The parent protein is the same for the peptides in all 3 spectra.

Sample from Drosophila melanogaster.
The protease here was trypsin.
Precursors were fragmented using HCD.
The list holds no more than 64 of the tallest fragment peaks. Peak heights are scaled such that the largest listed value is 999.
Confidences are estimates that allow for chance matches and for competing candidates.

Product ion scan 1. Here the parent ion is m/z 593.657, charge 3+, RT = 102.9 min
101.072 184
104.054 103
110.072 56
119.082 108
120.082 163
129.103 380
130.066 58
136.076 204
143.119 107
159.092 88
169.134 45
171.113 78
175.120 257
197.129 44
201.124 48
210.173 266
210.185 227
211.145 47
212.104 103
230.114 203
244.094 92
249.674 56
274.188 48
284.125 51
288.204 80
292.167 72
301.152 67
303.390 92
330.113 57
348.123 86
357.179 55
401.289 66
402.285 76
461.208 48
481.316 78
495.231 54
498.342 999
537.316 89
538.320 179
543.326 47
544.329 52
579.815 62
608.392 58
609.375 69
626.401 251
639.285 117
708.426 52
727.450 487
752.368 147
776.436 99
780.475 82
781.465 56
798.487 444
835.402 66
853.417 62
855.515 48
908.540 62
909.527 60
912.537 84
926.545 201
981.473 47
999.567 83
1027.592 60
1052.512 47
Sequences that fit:
1. YKDTMLTQATQPLLR (prob. 98%)
Assigned peaks: y4 498.342, y6 727.450, y7 798.487, y1 175.120, y5 626.401, imm Y 136.076, internal-TQ 230.114, y8 926.545, imm Q 101.072, b6 752.368, b5 639.285, imm M 104.054, internal-TQ-H2O 212.104, internal-DTM 348.123, y7-H2O 780.475, y2 288.204, y4-NH3 481.316, b2 292.167, y5-NH3 609.375, internal-TQA 301.152, y3 401.289, b7-H2O 835.402, y8-H2O 908.540, b7 853.417, y9 1027.592, y8-NH3 909.527, internal-DTM-H2O 330.113, y4^2 249.674, y7-NH3 781.465, internal-DTML 461.208, b8 981.473, internal-PL 211.145, b9 1052.512

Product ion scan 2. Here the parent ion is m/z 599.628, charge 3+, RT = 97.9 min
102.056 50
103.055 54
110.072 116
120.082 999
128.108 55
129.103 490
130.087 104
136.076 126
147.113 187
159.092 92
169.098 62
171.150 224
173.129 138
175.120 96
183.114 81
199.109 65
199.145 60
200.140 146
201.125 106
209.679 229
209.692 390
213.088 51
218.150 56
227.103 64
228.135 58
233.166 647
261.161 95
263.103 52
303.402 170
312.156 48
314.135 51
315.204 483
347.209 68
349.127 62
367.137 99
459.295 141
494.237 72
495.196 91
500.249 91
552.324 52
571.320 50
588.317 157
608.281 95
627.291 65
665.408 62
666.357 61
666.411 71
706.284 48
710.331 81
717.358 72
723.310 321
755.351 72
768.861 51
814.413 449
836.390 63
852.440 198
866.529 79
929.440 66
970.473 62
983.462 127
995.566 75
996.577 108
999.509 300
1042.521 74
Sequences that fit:
1. FINDHQLDPESWPAK (prob. 99%)
Assigned peaks: imm F 120.082, a2 233.166, y1-H2O 129.103, y3 315.204, y7 814.413, y1 147.113, y5 588.317, y2-H2O 200.140, b8 983.462, imm H 110.072, y2-NH3 201.125, y1-NH3 130.087, internal-NDH 367.137, b2 261.161, imm W 159.092, internal-NDHQ 495.196, y9 1042.521, y6 717.358, internal-DHQL 494.237, b6 755.351, a3 347.209, y8 929.440, internal-PE-CO 199.109, b5 627.291, internal-PE 227.103, internal-PA 169.098, internal-IN 228.135, y2 218.150, internal-DP 213.088, internal-PES 314.135, y13^2 768.861, imm E 102.056

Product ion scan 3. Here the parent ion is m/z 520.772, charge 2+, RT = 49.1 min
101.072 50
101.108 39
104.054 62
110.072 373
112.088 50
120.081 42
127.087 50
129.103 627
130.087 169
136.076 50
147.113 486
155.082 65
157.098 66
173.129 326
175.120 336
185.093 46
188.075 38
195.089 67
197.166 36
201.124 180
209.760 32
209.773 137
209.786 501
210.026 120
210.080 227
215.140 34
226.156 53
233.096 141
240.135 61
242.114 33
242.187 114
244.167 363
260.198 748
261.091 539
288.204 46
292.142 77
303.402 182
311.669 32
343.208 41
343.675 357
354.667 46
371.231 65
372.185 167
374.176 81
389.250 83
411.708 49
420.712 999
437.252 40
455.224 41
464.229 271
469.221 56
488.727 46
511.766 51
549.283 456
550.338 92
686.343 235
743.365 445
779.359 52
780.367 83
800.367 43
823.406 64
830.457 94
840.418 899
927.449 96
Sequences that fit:
1. ISPGHC(+57.02)TLR (prob. 99%)
Assigned peaks: y7^2 420.712, y7 840.418, y4 549.283, y6 743.365, imm H 110.072, y5^2 343.675, y1 175.120, a2 173.129, y8^2 464.229, y5 686.343, b2 201.124, y6^2 372.185, y8 927.449, y3 389.250, internal-PGH 292.142, internal-GH 195.089, internal-SP-CO 157.098, internal-PG 155.082, parent-H2O^2 511.766, imm R-NH3 112.088, internal-PG-CO 127.087, y7-H2O^2 411.708, y2 288.204, internal-SP 185.093, y8-H2O^2 455.224, internal-TL 215.140, internal-SPG 242.114

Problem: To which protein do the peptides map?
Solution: NADH dehydrogenase [ubiquinone] 1 alpha subcomplex assembly factor 4 (NdufAF4, Q9VH39).

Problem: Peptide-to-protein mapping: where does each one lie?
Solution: ISPGHCTLR (121-129), FINDHQLDPESWPAK (134-148), YKDTMLTQATQPLLR (180-194).

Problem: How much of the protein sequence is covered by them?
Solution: 39 out of 203 residues (19%).